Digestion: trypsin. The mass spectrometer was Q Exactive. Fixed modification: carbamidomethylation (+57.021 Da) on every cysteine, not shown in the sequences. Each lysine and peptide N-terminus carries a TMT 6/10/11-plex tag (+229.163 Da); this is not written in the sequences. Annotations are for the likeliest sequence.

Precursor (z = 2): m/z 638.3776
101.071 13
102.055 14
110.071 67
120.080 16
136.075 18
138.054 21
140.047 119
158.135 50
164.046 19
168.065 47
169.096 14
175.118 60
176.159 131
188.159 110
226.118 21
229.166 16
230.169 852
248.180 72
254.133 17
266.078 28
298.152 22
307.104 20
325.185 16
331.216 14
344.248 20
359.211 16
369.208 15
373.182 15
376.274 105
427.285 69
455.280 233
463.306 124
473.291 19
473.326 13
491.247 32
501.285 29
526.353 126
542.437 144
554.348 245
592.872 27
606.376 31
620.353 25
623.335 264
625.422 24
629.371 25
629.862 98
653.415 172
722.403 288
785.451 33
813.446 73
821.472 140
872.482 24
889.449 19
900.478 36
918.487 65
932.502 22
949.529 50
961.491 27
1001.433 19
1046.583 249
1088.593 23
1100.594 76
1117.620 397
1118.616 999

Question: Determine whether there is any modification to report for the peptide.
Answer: No, none to report.

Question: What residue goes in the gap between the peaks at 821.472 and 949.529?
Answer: With a residue mass of 128.059, glutamine (Q) matches the gap of 128.057.

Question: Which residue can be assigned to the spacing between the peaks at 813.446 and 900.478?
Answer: That is a gap of 87.032, so it matches serine (S) (residue mass 87.032).

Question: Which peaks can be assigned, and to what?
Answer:
y1 376.274
y2 463.306
y3 623.335
y4 722.403
y5 821.472
y6 949.529
b2 455.280
b3 554.348
b4 653.415
b5 813.446
b6 900.478
y6-NH3 932.502
a2 427.285
a3 526.353
a4 625.422
a5 785.451
a6 872.482
prec-H2O++ 629.371
prec-NH3++ 629.862
Imm-Q 101.071
whole tag 230.169

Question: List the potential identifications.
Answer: PQVVCSK (confidence 0.99)

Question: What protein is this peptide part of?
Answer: Small ribosomal subunit protein uS4 (NEMVEDRAFT_v1g237468, A7SS49), residues 2 to 8.